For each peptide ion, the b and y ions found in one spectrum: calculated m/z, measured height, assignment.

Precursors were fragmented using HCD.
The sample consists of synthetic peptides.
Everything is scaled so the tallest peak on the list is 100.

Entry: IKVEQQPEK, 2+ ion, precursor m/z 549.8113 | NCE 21
147.113 3 y1
242.186 36 b2
341.255 4 b3
373.208 14 y3
470.297 4 b4
493.269 28 y8²⁺
501.267 4 y4
629.325 7 y5
726.414 13 b6
758.368 20 y6
857.436 100 y7
952.510 10 b8

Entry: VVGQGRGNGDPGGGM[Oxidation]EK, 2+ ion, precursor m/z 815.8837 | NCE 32
147.113 3 y1
199.144 3 b2
276.155 2 y2
423.191 1 y3
537.234 1 y5
597.347 2 b6
604.792 2 b14²⁺
691.308 48 y7
716.815 6 y15²⁺
766.350 3 y16²⁺
768.411 1 b8
825.433 1 b9
863.356 1 y9
940.460 100 b10
1034.421 1 y11
1037.512 1 b11
1094.534 2 b12
1151.555 2 b13
1208.577 2 b14
1355.612 1 b15
1432.623 1 y15
1484.655 1 b16

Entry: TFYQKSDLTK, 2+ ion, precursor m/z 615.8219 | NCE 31
147.113 26 y1
248.160 19 y2
249.123 57 b2
361.245 19 y3
410.232 2 y7²⁺
412.187 13 b3
476.271 7 y4
491.764 72 y8²⁺
540.245 4 b4
563.304 32 y5
565.298 27 y9²⁺
691.398 46 y6
755.372 2 b6
819.457 35 y7
870.399 12 b7
982.520 100 y8
1084.531 2 b9

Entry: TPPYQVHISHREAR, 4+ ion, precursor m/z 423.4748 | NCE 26
175.119 6 y1
199.108 10 b2
246.156 5 y2
378.199 4 y6²⁺
411.558 1 y10³⁺
412.208 1 b7²⁺
434.741 6 y7²⁺
465.913 10 y11³⁺
498.264 100 y12³⁺
503.270 16 y8²⁺
530.615 19 y13³⁺
552.805 15 y9²⁺
616.834 41 y10²⁺
698.366 26 y11²⁺
746.892 2 y12²⁺